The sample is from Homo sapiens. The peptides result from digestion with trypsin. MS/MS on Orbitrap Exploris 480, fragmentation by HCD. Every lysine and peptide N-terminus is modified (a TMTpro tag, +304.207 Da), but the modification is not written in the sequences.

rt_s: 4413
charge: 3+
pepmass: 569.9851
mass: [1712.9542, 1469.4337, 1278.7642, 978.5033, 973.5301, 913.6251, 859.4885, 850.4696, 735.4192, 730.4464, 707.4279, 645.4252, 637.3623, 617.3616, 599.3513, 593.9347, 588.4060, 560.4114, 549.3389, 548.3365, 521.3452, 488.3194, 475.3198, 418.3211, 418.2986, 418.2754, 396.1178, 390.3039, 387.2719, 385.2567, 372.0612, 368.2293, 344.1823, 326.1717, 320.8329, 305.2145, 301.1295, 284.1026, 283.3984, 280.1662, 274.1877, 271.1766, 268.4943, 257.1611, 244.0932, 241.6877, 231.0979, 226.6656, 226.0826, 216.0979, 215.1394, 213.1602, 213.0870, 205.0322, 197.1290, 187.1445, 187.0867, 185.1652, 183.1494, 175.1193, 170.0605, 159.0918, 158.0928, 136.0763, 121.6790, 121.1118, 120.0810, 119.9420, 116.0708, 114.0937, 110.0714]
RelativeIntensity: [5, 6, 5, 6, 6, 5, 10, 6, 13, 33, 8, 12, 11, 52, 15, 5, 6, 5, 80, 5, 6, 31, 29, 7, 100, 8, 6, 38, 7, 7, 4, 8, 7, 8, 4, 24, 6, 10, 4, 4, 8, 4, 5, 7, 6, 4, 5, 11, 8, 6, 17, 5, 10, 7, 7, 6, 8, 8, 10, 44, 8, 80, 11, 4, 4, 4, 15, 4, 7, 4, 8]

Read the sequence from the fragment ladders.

Charge 3+ and m/z 569.9851 put the neutral mass of the precursor at 1706.933 Da.

y ions, from the C-terminus, starting at water plus a proton (19.018):
y1 175.1193: +156.1015 = R
y2 274.1877: +99.0684 = V
y3 387.2719: +113.0842 = L/I
y4 488.3194: +101.0475 = T
y5 617.3616: +129.0422 = E
y6 730.4464: +113.0848 = L/I
y7 859.4885: +129.0421 = E
y8 973.5301: +114.0416 = N
Difference between MH+ and the last y ion: 734.41 = an unresolved gap

b ions, from the N-terminus, starting at a proton (1.007):
b1 418.2986: +417.2913 = L/I with the terminal +304.21
b2 549.3389: +131.0403 = M
b3 735.4192: +186.0803 = W
b5 978.5033: +243.0841 = a gap, perhaps D + Q, or E + N, or G + W

Calculated mass 1706.935 Da; matched peptide IMWNELETLVR. Telling L from I takes more than these masses.

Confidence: 0.99
Peak identities:
b1: 418.2986
b2: 549.3389
imm. W: 159.0918
y5: 617.3616
y1: 175.1193
a1: 390.3039
y6: 730.4464
y4: 488.3194
intact tag: 305.2145
internal TL: 215.1394
y5-18: 599.3513
b3: 735.4192
y1-17: 158.0928
y7: 859.4885
internal ET-18: 213.0870
internal LET-18: 326.1717
y2: 274.1877
internal LV-28: 185.1652
a3: 707.4279
internal NE-18: 226.0826
y2-17: 257.1611
internal TL-18: 197.1290
internal LET: 344.1823
y3: 387.2719
internal TL-28: 187.1445
a2: 521.3452
b5: 978.5033
y8: 973.5301
internal WN: 301.1295
internal NE: 244.0932
internal NE-28: 216.0979
internal ET: 231.0979
internal LV: 213.1602